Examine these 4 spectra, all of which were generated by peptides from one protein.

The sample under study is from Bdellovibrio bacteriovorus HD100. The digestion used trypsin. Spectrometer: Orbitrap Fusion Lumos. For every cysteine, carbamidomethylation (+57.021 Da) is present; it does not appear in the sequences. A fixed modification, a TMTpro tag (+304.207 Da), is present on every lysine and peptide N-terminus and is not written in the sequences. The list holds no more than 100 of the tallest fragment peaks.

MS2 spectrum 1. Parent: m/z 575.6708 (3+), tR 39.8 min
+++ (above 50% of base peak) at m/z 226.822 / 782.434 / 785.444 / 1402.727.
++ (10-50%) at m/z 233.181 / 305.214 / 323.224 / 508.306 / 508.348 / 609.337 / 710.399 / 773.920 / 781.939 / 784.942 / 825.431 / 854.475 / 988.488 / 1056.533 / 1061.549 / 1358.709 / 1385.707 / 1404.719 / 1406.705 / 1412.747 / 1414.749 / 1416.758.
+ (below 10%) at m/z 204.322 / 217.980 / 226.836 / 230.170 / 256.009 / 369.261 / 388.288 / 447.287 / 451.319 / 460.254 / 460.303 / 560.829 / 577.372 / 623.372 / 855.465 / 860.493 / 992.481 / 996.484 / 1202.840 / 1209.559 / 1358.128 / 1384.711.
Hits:
1. KYDSDGK: 0.99
Peak annotations:
609.337  b5++
508.306  b3++
710.399  y4
988.488  y6
305.214  tag ion
825.431  y5
623.372  y3
451.319  y1
369.261  b1++

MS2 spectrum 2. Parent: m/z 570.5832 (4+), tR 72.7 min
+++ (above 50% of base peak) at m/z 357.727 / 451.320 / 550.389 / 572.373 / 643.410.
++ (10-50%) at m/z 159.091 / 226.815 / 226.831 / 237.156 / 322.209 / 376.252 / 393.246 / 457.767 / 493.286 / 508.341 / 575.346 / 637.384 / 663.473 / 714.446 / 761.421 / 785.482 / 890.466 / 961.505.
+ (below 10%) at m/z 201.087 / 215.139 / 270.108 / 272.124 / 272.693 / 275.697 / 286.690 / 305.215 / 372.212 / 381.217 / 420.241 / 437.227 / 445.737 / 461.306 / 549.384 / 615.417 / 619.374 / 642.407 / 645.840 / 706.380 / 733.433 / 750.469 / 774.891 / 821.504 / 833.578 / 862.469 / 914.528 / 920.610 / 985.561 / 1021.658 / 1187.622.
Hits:
1. APVAAAEASDATSGLIVK: 0.99
Peak annotations:
451.320  y1
550.389  y2
643.410  b4
572.373  b3
376.252  b1
714.446  b5
663.473  y3
785.482  b6
201.087  int AE
305.215  tag ion
914.528  b7
833.578  y5
272.124  int AAE
985.561  b8
920.610  y6
275.697  y2++
615.417  a4
1187.622  b10
1021.658  y7
Looks chimeric with: GVNWEALEGK (3+), giving b2 461.306, y2 508.341, b3 575.346, y3 637.384, y4 750.469, y5 821.504, b5 890.466, b6 961.505

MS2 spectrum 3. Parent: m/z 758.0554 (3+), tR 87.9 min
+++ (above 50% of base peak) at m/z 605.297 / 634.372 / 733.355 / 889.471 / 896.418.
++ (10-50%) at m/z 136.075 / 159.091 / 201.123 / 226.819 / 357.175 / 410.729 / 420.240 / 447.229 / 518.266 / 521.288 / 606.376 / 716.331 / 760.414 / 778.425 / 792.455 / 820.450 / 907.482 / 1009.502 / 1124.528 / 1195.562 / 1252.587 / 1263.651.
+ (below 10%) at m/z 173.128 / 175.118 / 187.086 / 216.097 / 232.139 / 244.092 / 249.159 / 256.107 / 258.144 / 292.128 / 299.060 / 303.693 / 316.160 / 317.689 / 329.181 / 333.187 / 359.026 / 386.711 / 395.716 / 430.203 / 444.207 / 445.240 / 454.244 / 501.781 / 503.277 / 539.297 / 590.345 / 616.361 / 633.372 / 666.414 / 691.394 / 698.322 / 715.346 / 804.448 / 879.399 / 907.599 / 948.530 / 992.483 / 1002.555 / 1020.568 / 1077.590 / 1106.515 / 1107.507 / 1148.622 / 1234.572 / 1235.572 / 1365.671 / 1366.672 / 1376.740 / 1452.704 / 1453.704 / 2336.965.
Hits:
1. DTLWSLGADLYQSANTGR: 0.99
Peak annotations:
634.372  b3
896.418  y8
605.297  y6
733.355  y7
889.471  b5-H2O
907.482  b5
820.450  b4
521.288  b2
1252.587  y12
159.091  immonium W
1124.528  y10
1009.502  y9
518.266  y5
357.175  int LGAD
420.240  b1
1263.651  b9
447.229  y4
606.376  a3
716.331  y7-NH3
792.455  a4
201.123  int SL
1195.562  y11
136.075  immonium Y
244.092  int GAD
333.187  y3
715.346  y7-H2O
616.361  b3-H2O
173.128  int SL-CO
258.144  int SLG
232.139  y2
1077.590  b7
1020.568  b6
292.128  int YQ
1002.555  b6-H2O
430.203  y4-NH3
175.118  y1
1453.704  y14 isotope
329.181  int SLGA
879.399  y8-NH3
1366.672  y13 isotope
503.277  b2-H2O
1452.704  y14
316.160  y3-NH3
1107.507  y10-NH3
1148.622  b8
1234.572  y12-H2O
1365.671  y13
216.097  int QS
992.483  y9-NH3
1376.740  b10
1106.515  y10-H2O

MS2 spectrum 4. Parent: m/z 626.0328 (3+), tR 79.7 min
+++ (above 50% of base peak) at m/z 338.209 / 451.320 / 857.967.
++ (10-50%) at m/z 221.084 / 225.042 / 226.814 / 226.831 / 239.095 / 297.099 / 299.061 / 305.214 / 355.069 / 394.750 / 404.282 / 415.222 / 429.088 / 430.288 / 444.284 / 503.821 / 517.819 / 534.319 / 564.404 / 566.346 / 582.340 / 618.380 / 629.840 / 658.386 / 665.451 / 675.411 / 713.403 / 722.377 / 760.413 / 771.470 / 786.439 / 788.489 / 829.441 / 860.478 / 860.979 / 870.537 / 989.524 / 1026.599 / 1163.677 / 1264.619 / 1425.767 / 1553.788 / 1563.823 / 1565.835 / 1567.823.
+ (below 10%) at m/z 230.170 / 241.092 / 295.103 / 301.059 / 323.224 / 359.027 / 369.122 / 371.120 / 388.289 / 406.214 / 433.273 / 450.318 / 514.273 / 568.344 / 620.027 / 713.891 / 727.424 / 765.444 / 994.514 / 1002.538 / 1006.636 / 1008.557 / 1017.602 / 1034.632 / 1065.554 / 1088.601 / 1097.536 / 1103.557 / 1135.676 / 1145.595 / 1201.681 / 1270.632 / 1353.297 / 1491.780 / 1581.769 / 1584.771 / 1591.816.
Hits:
1. RVDLVFEFDK: 0.99
Peak annotations:
338.209  b3++
451.320  y1
582.340  b7++
566.346  y2
517.819  b6++
675.411  b3
444.284  b5++
394.750  b4++
305.214  tag ion
771.470  b4-NH3
658.386  b3-NH3
870.537  b5-NH3
1425.767  b9
1163.677  b7
989.524  y5
788.489  b4
620.027  precursor-H2O+++
1201.681  y7
1135.676  a7
1006.636  a6
1034.632  b6
1088.601  y6
1017.602  b6-NH3

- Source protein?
  Outer membrane protein assembly factor BamA (Bd1493, Q6MMX9).

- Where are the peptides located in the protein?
  APVAAAEASDATSGLIVK (34-51), RVDLVFEFDK (360-369), DTLWSLGADLYQSANTGR (506-523), KYDSDGK (561-567).

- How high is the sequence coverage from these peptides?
  53 out of 799 residues (7%).